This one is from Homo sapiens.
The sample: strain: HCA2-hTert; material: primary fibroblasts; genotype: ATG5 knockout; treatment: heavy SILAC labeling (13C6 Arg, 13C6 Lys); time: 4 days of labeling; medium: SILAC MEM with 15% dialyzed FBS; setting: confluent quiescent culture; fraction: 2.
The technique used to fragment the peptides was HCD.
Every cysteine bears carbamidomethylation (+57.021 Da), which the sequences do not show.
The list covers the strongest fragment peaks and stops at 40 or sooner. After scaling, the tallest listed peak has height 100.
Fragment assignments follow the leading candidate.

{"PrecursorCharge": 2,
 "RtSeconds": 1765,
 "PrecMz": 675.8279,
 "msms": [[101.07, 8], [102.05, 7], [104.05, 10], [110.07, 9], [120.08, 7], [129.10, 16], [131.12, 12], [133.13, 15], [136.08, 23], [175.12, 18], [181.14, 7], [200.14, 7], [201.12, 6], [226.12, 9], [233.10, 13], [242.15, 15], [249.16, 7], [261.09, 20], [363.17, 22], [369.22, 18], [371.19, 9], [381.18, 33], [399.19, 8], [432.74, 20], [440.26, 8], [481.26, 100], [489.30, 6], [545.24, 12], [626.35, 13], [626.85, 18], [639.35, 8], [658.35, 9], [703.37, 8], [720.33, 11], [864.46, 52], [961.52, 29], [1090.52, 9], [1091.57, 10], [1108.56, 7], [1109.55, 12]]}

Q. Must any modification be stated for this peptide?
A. No, none to report.

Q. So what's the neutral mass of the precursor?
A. M = (m/z − 1.00728) × 2 = 1349.641 Da.

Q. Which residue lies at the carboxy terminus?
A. Residue: arginine (R).

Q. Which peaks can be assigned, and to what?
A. immonium Q 101.07, immonium E 102.05, immonium M 104.05, y1+ 175.12, PQ internal 226.12, a2+ 233.10, b2+ 261.09, y3+ 369.22, y8++ 432.74, y4+ 440.26, y9++ 481.26, y6+ 639.35, y9+ 961.52

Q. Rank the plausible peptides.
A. MEEPPQAQAPPR
Posterior probability: 0.99

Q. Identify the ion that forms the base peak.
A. m/z 481.26 is due to y9++, that is, the last 9 residues (PPQAQAPPR), charge 2+.

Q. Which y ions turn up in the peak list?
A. y1, y3, y4, y6, y8 and y9.

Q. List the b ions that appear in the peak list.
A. b2.